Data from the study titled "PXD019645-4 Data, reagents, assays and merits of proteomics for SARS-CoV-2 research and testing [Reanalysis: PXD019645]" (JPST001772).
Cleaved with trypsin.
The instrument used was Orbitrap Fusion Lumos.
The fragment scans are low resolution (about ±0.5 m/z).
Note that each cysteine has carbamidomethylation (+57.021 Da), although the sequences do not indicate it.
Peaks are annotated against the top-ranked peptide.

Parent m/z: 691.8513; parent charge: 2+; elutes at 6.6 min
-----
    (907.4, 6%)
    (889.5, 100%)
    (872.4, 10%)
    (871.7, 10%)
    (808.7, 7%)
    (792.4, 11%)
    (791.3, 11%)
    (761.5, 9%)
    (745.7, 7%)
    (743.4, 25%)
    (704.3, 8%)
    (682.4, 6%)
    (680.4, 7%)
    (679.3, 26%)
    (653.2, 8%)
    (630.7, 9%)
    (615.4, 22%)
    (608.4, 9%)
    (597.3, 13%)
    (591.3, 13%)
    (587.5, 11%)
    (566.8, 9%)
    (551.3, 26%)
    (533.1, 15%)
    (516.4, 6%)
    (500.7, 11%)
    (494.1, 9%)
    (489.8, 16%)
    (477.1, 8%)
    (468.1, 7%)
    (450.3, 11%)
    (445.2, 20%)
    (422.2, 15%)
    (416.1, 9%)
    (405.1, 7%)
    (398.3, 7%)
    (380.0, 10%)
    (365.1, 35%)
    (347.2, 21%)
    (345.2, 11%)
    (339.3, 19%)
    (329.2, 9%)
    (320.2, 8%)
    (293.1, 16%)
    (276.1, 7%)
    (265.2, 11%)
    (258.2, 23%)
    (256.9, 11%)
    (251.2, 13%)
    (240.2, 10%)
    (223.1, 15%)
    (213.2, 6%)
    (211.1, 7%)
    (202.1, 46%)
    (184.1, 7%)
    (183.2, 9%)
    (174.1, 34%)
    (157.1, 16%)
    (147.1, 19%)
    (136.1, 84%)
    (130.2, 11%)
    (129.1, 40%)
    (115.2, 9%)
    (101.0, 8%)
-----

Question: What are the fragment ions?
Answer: 889.5 is y7, 136.1 is Y immonium, 202.1 is b2, 129.1 is y1-H2O, 365.1 is b3, 174.1 is a2, 679.3 is y5, 551.3 is y4, 258.2 is y2-NH3, 347.2 is b3-H2O, 445.2 is y7++, 147.1 is y1, 422.2 is y3, 591.3 is b5 or y9++, 494.1 is b4, 477.1 is b4-NH3, 704.3 is b6, 680.4 is y5 iso1

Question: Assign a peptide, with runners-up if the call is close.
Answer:
  NSYEPIKEFQK - almost certain, 99%